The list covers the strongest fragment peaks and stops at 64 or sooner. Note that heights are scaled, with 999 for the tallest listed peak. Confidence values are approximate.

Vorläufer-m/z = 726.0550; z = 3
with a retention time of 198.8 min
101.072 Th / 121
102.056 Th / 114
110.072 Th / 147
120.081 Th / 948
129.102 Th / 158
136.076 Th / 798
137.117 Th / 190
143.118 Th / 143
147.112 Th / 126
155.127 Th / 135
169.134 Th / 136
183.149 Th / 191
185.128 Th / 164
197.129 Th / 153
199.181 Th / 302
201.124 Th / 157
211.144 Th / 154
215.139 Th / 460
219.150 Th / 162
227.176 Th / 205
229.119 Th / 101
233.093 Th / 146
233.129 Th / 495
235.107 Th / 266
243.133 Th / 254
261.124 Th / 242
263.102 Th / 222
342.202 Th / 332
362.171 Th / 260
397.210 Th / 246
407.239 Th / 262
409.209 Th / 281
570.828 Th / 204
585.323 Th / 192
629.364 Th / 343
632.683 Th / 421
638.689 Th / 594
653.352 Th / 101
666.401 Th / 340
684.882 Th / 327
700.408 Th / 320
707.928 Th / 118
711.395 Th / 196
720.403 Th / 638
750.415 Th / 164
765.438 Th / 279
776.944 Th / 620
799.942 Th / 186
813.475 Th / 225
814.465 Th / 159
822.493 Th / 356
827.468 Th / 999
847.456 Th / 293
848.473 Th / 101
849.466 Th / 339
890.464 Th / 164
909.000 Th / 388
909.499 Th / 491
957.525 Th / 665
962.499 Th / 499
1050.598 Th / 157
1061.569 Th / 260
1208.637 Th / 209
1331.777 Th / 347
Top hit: FDPYTLAIDVLDSPQAVRR (prob. 90%)
Formula: C98H154N26O30
Mass error: +4.9 ppm
Protein match: Tyrosine 3-monooxygenase (TH, P07101)
Organism: Homo sapiens
Observed mass: 2175.143 Da
Residues whose order the peaks leave open: F1-D2, I8-D9, V10-D12, S13-R19
Peak annotations: 101.072 immonium Q; 120.081 immonium F; 136.076 immonium Y; 235.107 a2; 263.102 b2; 362.171 internal-PYT; 407.239 y7++; 570.828 y10++; 638.689 y17+++; 684.882 y12++; 711.395 y13-H2O++; 720.403 y13++; 776.944 y14++; 813.475 y7; 827.468 y15++; 909.000 y16++; 909.499 y16++ 13C; 957.525 y17++

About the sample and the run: Origin (species): Homo sapiens. Recorded for this sample: material: prostate tissue, FFPE radical prostatectomy; extract: whole cell protein extract, FASP digest; method: super-SILAC spike-in, SAX fractionation, Q Exactive. Proteins were cut into peptides with trypsin. Fragmentation | HCD.